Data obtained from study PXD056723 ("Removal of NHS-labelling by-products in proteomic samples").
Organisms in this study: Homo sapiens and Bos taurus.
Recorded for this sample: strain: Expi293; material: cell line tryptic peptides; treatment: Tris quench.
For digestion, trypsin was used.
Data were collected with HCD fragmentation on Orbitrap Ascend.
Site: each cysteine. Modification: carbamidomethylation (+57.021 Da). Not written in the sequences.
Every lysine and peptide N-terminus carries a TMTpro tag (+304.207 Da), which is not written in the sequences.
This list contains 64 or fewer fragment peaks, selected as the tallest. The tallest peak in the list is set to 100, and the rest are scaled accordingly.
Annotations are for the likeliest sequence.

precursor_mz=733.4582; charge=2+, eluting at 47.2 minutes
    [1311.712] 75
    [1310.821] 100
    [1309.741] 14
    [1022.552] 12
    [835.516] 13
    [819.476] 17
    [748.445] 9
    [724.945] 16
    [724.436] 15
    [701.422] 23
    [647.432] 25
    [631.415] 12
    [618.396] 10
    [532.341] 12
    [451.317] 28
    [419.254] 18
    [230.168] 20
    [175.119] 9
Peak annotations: 451.317 is y1 | 647.432 is y3 | 835.516 is y5 | 419.254 is b1 | 532.341 is b2 | 631.415 is b3 | 819.476 is b5 | 701.422 is b4-NH3 | 724.945 is precursor-NH3^2+
Matches: {"NIVSTPVK": "99%"}
Molecular formula: C54[13C]14H118N12[15N]4O18
Monoisotopic mass: 1464.9161 Da
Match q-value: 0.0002
From protein: Hydroxymethylglutaryl-CoA lyase, mitochondrial (HMGCL, P35914)
Position in protein: 49-56
Organism: Homo sapiens